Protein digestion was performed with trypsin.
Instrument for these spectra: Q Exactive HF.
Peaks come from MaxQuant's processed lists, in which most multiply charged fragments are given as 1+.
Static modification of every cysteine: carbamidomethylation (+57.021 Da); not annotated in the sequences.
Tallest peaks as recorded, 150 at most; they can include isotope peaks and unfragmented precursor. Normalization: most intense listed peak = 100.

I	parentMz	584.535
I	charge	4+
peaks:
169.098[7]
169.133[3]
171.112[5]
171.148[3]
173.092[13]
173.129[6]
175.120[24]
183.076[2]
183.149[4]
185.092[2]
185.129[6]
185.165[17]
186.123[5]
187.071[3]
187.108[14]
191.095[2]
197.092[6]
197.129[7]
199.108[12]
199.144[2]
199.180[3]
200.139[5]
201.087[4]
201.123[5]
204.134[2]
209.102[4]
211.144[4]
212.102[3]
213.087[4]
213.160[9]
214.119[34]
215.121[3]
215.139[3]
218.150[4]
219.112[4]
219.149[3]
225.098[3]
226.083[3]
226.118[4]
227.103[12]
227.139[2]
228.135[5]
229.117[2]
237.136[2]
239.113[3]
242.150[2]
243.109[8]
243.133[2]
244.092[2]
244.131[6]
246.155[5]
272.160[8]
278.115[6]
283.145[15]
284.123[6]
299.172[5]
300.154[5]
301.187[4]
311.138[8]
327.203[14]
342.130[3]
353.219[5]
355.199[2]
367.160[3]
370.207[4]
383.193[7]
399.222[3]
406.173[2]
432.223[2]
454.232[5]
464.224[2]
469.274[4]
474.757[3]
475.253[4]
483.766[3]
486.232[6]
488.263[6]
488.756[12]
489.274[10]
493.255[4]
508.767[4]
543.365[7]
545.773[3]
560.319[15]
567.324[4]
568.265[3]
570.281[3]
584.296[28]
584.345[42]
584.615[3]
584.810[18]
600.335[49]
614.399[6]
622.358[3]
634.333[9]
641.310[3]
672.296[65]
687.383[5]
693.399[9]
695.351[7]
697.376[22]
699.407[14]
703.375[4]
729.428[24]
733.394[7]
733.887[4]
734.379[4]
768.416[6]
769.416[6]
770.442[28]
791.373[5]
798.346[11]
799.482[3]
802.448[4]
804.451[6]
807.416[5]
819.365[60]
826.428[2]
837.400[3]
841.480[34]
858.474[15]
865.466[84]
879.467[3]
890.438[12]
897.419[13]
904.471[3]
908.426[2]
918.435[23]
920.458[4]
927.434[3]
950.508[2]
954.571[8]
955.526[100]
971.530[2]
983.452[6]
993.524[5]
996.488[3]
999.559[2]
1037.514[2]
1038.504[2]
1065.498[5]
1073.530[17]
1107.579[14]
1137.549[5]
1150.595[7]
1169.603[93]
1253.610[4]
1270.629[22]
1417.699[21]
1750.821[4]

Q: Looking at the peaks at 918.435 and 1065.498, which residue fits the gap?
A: Observed 147.063, residue mass 147.068, matched to phenylalanine (F).

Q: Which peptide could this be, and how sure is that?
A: VRDDADFVFYNQPAHASGAVR (confidence 0.99)

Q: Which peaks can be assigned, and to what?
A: y1+ 175.120; internal GAV 228.135; internal YNQ 406.173; internal PAHAS 464.224; b4+ 486.232; y10-H2O++ 488.263; y10-NH3++ 488.756; y11-NH3++ 545.773; y6+ 560.319; b6+ 672.296; y7+ 697.376; y8+ 768.416; a7+ 791.373; b7+ 819.365; y9+ 865.466; a8+ 890.438; b8+ 918.435; y10+ 993.524; a9+ 1037.514; b9+ 1065.498; y12-NH3+ 1253.610; y12+ 1270.629; y13+ 1417.699

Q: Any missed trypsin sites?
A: 1 skipped, after R2.

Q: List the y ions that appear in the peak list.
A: y1, y6, y7, y8, y9, y10, y12 and y13.

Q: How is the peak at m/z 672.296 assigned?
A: m/z 672.296 = b6+; the first 6 residues (VRDDAD), charge 1+.